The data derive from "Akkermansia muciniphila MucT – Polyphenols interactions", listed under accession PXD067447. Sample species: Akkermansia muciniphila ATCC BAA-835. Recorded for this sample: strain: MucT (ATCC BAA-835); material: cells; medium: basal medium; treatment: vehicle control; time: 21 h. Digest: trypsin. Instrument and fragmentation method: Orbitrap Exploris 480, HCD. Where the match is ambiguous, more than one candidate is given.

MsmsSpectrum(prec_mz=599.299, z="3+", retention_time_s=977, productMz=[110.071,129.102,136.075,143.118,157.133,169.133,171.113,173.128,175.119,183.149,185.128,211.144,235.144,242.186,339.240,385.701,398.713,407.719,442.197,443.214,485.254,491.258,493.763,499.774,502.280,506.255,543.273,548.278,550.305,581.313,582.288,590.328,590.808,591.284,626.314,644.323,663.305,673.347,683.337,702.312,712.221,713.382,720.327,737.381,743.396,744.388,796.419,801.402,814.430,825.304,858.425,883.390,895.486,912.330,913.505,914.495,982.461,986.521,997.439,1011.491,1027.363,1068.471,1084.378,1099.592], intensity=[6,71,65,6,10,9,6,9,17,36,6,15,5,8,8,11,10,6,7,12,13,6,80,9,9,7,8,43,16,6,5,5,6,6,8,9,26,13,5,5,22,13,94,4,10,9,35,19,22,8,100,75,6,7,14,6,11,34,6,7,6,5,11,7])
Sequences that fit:
#1 AVKGEDITVYGDGSQTR (secure)
Intensity explained: 42%
From protein: NAD-dependent epimerase/dehydratase (Amuc_0029, B2UL87)
Residues: 192-208
Protein's organism: Akkermansia muciniphila
Precursor neutral mass: 1794.875 Da
Peaks accounted for: 136.075 is imm. Y | 143.118 is a2 | 171.113 is b2 | 175.119 is y1 | 398.713 is b8-18(2+) | 407.719 is b8(2+) | 442.197 is y8(2+) | 491.258 is y4 | 548.278 is y5 | 582.288 is b6-18 | 663.305 is y6 | 702.312 is y7-18 | 713.382 is b7 | 720.327 is y7 | 796.419 is b8-18 | 814.430 is b8 | 883.390 is y8 | 895.486 is b9-18 | 913.505 is b9 | 982.461 is y9